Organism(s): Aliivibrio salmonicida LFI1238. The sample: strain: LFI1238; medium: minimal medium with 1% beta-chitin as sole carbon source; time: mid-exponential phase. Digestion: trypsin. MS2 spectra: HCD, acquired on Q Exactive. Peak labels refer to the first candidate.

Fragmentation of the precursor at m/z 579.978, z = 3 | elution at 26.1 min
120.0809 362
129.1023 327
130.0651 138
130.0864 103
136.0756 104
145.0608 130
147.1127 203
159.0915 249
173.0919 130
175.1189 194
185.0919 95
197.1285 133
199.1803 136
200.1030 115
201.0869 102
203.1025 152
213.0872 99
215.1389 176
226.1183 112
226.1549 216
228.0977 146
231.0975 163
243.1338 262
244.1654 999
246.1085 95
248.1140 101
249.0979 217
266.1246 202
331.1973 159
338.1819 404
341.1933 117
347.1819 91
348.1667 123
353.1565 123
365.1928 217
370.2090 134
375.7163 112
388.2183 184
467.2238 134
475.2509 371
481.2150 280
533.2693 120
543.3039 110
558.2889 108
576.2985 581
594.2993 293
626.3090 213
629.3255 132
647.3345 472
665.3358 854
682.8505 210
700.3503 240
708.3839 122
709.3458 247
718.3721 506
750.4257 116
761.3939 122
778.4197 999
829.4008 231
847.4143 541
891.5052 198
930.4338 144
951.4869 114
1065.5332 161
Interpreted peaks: {"y1": 147.11, "y2": 244.17, "y3": 331.20, "y4": 388.22, "y5": 475.25, "y6": 576.30, "y7": 647.33, "y8": 718.37, "y9": 847.41, "b3": 353.16, "b4": 481.22, "b5": 594.30, "b6": 665.34, "b7": 778.42, "b8": 891.51, "y1-H2O": 129.10, "y1-NH3": 130.09, "y2-H2O": 226.15, "y4-H2O": 370.21, "y6-H2O": 558.29, "y7-H2O": 629.33, "y9-H2O": 829.40, "b7-NH3": 761.39, "a7": 750.43, "internal SG": 145.06, "internal AT": 173.09, "internal SP": 185.09, "internal EA": 201.09, "internal IE-CO": 215.14, "internal TSG-H2O": 228.10, "internal IE": 243.13, "internal TSG": 246.11}
Proposed sequence: NTHQLALIEAATSGSPK, probability 0.99
Formula: C74H124N22O26; Calculated mass: 1736.9057 Da; Share of listed intensity explained: 64%; Bond coverage: 14 of 16; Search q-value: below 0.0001; Protein match: Dihydroorotase (pyrC, B6ER91); Residues: 224-240; Protein's organism: Aliivibrio salmonicida; Neutral mass: 1736.912 Da; Order not shown by the fragments: N1-H3
Likely co-fragmented peptide: QHVPVFVTEDMIGHK (3+, m/z 579.63): b2 266.12, y3 341.19, b3 365.19, b6 708.38, y8 930.43